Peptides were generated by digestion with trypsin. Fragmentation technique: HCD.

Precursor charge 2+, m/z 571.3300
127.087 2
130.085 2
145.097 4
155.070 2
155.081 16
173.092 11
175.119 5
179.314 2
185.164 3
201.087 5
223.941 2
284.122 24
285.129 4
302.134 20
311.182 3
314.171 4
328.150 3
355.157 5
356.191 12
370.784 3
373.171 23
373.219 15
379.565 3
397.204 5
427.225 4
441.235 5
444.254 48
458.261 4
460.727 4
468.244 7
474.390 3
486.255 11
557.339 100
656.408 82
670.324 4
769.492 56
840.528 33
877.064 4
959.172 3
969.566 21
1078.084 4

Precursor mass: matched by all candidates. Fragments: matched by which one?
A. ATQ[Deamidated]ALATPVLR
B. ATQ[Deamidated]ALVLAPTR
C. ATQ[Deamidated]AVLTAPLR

The answer is ATQ[Deamidated]ALVLAPTR, option B. b and y ions with a match: 9 for A, 12 for B and 8 for C.

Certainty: near certain
Peak labels: 557.339 (y5), 656.408 (y6), 769.492 (y7), 444.254 (y4), 840.528 (y8), 284.122 (b3-H2O), 373.171 (b4), 969.566 (y9), 302.134 (b3), 155.081 (b2-H2O), 373.219 (y3), 356.191 (y3-NH3), 486.255 (b5), 173.092 (b2), 468.244 (b5-H2O), 175.119 (y1), 355.157 (b4-H2O), 201.087 (internal-Q[Deamidated]A), 458.261 (a5), 145.097 (a2), 427.225 (y4-NH3), 314.171 (internal-Q[Deamidated]AL)